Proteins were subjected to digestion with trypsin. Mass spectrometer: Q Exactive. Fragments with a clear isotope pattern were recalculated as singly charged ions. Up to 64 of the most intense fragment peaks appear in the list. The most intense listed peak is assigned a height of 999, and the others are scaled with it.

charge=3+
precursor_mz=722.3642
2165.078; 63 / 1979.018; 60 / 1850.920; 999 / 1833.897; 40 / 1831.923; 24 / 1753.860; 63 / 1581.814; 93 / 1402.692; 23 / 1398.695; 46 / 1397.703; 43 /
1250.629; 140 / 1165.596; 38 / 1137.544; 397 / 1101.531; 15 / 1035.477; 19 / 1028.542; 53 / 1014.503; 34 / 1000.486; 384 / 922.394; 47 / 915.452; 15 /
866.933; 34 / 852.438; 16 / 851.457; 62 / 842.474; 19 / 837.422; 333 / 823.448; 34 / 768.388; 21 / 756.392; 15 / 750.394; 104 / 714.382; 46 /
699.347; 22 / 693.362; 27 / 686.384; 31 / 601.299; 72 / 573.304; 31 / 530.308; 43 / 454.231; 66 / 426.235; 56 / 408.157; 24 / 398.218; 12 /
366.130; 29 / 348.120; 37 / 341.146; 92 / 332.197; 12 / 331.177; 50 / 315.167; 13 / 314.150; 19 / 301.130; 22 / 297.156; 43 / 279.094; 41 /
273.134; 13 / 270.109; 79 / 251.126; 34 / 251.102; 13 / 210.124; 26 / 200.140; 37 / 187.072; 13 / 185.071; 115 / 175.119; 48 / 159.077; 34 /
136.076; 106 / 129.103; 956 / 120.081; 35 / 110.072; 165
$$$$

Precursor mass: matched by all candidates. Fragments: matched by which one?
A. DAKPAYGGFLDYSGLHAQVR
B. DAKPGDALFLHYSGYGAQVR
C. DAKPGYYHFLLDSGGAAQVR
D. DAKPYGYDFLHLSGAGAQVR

B: DAKPGDALFLHYSGYGAQVR. The b and y ions that match come to 6 for A, 20 for B, 6 for C and 7 for D.

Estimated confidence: high, 99%
Fragment annotation: {"immonium H": 110.07, "immonium F": 120.08, "immonium Y": 136.08, "a2": 159.08, "y1": 175.12, "b2": 187.07, "internal AK": 200.14, "internal YS": 251.10, "internal PGD": 270.11, "internal HY-CO": 273.13, "b3-H2O": 297.16, "internal HY": 301.13, "b3": 315.17, "internal ALF": 332.20, "internal PGDA": 341.15, "internal FLH": 398.22, "internal PGDAL": 454.23, "y5": 530.31, "internal PGDALF": 601.30, "y6": 693.36, "y12(2+)": 699.35, "y7": 750.39, "b8": 768.39, "y8": 837.42, "b9": 915.45, "y9": 1000.49, "b10": 1028.54, "y10": 1137.54, "b11": 1165.60, "y11": 1250.63, "y12": 1397.70, "y12+i": 1398.70, "y14": 1581.81, "y16": 1753.86, "y17-NH3": 1833.90, "y17": 1850.92, "y18": 1979.02, "prec": 2165.08}